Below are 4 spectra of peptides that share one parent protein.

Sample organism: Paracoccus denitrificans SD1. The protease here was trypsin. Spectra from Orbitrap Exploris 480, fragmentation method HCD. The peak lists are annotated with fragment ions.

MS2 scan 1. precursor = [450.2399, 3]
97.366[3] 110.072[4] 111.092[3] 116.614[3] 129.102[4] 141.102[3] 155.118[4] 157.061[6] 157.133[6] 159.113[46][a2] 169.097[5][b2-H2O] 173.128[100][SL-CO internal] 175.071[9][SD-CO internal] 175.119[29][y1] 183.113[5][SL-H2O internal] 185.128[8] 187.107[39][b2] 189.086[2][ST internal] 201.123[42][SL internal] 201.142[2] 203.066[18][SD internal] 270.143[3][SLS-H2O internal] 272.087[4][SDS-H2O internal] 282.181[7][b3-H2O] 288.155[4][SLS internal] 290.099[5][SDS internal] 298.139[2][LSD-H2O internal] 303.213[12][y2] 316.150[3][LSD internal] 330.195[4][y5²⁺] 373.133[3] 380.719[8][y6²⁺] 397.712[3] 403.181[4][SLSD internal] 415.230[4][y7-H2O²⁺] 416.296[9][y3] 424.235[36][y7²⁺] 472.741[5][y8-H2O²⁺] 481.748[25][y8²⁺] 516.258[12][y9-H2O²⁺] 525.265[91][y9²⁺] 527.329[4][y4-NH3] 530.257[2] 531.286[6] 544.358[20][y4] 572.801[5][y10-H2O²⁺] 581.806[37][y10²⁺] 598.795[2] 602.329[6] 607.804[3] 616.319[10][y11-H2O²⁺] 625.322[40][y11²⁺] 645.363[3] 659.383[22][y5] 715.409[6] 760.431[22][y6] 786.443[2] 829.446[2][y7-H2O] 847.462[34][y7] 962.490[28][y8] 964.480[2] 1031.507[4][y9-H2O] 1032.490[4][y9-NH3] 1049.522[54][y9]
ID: VSLSDSTDQLKR
Posterior probability: 0.99
Next best: none found

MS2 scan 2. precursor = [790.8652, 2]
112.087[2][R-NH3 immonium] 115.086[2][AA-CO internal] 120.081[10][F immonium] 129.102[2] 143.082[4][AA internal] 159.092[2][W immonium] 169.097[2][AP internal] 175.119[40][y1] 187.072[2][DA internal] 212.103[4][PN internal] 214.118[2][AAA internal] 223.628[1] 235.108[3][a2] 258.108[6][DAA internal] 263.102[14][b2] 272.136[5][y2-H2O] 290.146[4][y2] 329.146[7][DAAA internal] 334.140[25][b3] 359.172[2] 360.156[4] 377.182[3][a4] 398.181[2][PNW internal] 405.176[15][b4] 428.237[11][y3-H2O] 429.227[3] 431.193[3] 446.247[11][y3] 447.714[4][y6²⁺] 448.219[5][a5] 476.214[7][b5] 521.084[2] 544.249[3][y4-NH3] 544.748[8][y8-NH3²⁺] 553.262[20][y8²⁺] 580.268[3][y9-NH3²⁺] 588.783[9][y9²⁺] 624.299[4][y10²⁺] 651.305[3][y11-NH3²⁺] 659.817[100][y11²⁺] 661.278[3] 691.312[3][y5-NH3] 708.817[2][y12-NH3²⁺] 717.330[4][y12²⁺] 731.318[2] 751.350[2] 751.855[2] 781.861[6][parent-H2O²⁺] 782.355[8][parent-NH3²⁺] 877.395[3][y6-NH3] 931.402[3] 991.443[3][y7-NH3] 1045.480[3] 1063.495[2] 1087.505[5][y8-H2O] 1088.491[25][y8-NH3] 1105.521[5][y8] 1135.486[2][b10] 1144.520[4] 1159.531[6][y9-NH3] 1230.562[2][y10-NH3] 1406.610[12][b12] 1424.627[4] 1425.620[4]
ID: FDAAAPNWFDRDR
Posterior probability: 0.99
Next best: none found

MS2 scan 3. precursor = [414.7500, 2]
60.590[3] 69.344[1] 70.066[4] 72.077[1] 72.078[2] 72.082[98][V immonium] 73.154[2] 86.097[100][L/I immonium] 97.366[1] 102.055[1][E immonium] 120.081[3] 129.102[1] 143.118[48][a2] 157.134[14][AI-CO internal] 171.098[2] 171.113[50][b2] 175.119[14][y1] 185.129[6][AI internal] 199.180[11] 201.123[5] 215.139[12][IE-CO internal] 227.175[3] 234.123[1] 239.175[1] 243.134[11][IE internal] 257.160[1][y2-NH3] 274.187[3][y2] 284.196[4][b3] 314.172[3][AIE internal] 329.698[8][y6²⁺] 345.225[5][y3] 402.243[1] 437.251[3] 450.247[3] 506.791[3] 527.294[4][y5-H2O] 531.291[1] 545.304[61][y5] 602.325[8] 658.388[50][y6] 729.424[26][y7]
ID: VAIEAAVR
Posterior probability: 0.99
Next best: none found

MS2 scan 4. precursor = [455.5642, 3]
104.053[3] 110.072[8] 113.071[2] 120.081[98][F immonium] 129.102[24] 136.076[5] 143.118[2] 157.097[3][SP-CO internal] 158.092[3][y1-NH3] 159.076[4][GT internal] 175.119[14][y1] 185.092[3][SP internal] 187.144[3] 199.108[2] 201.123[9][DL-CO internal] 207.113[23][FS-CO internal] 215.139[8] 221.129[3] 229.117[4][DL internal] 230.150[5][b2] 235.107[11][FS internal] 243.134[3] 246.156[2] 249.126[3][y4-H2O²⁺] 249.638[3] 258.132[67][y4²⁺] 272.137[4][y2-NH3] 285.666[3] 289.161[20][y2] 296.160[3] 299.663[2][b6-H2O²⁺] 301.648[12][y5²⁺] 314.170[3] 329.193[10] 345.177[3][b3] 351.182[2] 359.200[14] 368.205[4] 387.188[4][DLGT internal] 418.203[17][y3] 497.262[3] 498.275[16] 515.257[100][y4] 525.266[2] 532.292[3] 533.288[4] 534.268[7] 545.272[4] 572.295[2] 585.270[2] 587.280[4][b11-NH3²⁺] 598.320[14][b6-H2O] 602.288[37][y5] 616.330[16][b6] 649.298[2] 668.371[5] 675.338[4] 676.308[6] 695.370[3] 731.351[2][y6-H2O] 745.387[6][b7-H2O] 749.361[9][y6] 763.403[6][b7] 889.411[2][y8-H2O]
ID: TKDLGTFSPENR
Posterior probability: 0.99
Next best: none found

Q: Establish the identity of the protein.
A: Transketolase (Pden_1275, A1B1I6).

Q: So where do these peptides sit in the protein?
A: FDAAAPNWFDRDR (56-68), VSLSDSTDQLKR (200-211), TKDLGTFSPENR (393-404), VAIEAAVR (611-618).

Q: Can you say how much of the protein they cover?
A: covered=45; length=672 residues; coverage=7%